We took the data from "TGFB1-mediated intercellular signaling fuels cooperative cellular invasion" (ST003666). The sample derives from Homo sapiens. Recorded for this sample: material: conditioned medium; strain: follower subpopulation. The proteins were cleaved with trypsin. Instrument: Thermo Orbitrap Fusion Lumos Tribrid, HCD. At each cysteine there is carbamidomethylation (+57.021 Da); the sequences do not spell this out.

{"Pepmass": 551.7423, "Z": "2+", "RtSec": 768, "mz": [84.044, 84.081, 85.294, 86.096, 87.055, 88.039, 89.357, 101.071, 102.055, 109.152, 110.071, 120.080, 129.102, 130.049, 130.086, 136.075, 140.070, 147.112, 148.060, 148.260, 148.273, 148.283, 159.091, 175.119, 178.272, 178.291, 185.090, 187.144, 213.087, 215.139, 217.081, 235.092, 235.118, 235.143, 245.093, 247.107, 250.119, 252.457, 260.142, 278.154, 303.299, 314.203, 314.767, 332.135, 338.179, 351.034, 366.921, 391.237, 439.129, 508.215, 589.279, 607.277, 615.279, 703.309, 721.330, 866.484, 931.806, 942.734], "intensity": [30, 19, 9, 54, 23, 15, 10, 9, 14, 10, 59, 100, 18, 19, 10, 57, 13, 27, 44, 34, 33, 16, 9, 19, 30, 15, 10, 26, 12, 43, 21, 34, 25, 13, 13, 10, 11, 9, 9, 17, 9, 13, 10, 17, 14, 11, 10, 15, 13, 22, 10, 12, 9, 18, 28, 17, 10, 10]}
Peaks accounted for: 148.060 -> y1 +E | 235.092 -> y2 +S | 235.118 -> b2 +HP | 508.215 -> b5 +DAS | 607.277 -> b6 +V | 721.330 -> b7 +N | 130.049 -> y1-H2O | 217.081 -> y2-H2O | 332.135 -> b3-H2O | 589.279 -> b6-H2O | 703.309 -> b7-H2O | 84.044 -> Imm-E-H2O | 87.055 -> Imm-N | 88.039 -> Imm-D | 102.055 -> Imm-E | 110.071 -> Imm-H | 120.080 -> Imm-F
Top candidate: HPDASVNFSE
Assignment confidence: confident, 99%
Modified residues: none | Chemical formula: C47H67N13O18 | Error: -2.4 ppm | Intensity explained: 41% | Bond coverage: 6 of 9 | Precursor neutral mass: 1101.470 Da | Residues whose order the peaks leave open: H1-P2, D3-S5